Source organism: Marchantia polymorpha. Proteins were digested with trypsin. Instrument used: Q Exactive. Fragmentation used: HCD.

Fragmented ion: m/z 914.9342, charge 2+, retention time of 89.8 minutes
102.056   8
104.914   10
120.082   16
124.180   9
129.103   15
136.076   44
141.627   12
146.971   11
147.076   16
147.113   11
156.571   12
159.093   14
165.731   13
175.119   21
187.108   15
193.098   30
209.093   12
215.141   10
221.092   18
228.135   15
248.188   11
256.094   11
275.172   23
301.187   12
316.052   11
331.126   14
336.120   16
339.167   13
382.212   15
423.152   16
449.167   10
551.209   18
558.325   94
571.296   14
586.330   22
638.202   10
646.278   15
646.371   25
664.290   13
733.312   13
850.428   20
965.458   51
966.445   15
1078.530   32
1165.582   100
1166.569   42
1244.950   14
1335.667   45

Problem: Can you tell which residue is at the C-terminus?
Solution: Lysine (K).

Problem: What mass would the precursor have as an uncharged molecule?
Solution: A neutral mass of 1827.854 Da follows from (m/z − 1.00728) × 2.

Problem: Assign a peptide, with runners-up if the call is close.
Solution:
* GYDSAGISIDYEPSVGAK: 99%

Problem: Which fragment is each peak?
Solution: 102.056 (immonium E) | 129.103 (y1-H2O) | 136.076 (immonium Y) | 147.113 (y1) | 187.108 (int. SV) | 193.098 (a2) | 221.092 (b2) | 228.135 (int. VGA) | 275.172 (y3) | 331.126 (int. DSAG) | 336.120 (b3) | 423.152 (b4) | 551.209 (b6) | 558.325 (y6) | 646.278 (b7-H2O) | 664.290 (b7) | 733.312 (b8-H2O) | 850.428 (y8) | 965.458 (y9) | 1078.530 (y10) | 1165.582 (y11) | 1335.667 (y13)